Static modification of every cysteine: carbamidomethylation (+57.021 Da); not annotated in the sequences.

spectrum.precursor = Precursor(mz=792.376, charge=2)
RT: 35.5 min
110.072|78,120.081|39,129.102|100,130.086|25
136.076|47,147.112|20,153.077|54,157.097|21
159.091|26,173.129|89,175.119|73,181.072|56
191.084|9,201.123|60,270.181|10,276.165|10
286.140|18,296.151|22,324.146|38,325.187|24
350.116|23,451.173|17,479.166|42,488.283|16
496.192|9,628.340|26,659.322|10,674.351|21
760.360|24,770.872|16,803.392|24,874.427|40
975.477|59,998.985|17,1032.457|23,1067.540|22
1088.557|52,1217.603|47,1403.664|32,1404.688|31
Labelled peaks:
- 175.119: y1+ +R
- 488.283: y4+ +EIA
- 674.351: y6+ +GE
- 803.392: y7+ +E
- 874.427: y8+ +A
- 975.477: y9+ +T
- 1088.557: y10+ +L
- 1217.603: y11+ +E
- 181.072: b1+ +(carb)-H
- 496.192: b3+ +WE
- 153.077: a1+
- 110.072: imm H
- 159.091: imm W
Proposed peptide: (carb)-HWELTAEGEEIAR [0.99]
PTMs: carbamylation on the N-terminus; Molecular formula: C68H102N20O24; Monoisotopic mass: 1582.7376 Da; Explained intensity: 41%; Bonds covered: 9 of 12; Protein match: Phenylalanine--tRNA ligase alpha subunit (FARSA, Q9Y285); Protein positions: 60-72; Taxon: Homo sapiens

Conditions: The analysed material came from Homo sapiens. Experimental condition: material: lung tissue; clinical group: lung squamous cell carcinoma tumor; method: label-free LC-MS/MS, Q Exactive, basic reversed-phase fractionation; fraction: bRPLC fraction 02. The proteins were cleaved with trypsin. Fragmentation was carried out by HCD.